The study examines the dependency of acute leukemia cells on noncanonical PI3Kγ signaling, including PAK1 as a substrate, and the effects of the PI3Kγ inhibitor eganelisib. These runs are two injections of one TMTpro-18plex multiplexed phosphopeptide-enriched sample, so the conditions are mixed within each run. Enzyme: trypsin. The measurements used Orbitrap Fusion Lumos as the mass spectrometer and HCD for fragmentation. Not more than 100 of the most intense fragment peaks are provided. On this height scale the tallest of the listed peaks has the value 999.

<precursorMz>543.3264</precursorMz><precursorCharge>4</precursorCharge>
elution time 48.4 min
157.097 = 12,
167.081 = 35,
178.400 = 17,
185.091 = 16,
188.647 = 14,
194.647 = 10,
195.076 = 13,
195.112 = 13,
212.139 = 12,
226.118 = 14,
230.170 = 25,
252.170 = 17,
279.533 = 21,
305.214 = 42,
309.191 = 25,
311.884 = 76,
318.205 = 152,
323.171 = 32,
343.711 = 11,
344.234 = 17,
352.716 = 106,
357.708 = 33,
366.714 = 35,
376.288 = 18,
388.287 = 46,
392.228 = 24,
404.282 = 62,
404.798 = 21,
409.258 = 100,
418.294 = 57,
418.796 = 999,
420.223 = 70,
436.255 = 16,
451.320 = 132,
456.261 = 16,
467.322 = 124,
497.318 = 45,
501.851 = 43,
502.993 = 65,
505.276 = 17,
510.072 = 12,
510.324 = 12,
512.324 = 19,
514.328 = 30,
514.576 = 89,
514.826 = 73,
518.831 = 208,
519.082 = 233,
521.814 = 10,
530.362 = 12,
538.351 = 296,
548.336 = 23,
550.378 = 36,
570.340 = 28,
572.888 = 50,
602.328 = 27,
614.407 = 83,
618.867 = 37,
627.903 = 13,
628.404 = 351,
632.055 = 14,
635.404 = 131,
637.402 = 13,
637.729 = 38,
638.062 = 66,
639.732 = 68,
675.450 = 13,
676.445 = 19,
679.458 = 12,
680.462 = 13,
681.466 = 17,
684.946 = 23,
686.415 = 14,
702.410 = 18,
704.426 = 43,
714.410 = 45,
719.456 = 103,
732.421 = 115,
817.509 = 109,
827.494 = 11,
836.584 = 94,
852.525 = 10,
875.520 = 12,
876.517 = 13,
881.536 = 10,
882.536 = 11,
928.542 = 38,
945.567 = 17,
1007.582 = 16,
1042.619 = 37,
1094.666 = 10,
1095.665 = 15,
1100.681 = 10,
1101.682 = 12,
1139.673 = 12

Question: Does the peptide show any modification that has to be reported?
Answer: Reportable modification: yes; a TMTpro tag on the N-terminus, a TMTpro tag on K2, phosphorylation on S8 and a TMTpro tag on K11.

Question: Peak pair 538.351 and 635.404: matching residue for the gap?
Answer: Gap 97.053: proline (P), residue mass 97.053.

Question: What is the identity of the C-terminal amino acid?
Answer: The residue is lysine (K).

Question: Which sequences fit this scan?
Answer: [TMTpro]-VK[TMTpro]PPPQIS[Phospho]PSK[TMTpro]
Probability: 0.99

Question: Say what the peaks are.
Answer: 157.097 -> int PS-CO, 167.081 -> int PS-H2O, 185.091 -> int PS, 195.112 -> int PP, 226.118 -> int PQ, 305.214 -> tag ion, 318.205 -> y3 2+, 323.171 -> int PPQ, 352.716 -> y4-H3PO4 2+, 376.288 -> a1, 404.282 -> b1, 409.258 -> y5-H3PO4 2+, 418.796 -> b2 2+, 420.223 -> int PPPQ, 436.255 -> int PPQI, 451.320 -> y1, 467.322 -> b3 2+, 518.831 -> precursor-H3PO4 4+, 519.082 -> precursor-H3PO4 4+ isotope, 521.814 -> y7-H3PO4 2+, 530.362 -> int K[TMTpro]P, 538.351 -> y2, 570.340 -> y8-H3PO4 2+, 618.867 -> y9-H3PO4 2+, 628.404 -> b6 2+, 635.404 -> y3, 684.946 -> b7 2+, 704.426 -> y4-H3PO4, 719.456 -> b8-H3PO4 2+, 817.509 -> y5-H3PO4, 836.584 -> b2, 945.567 -> y6-H3PO4, 1042.619 -> y7-H3PO4, 1139.673 -> y8-H3PO4

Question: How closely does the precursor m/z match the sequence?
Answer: By calculation the m/z is 543.3259, which means an error of +1.0 ppm.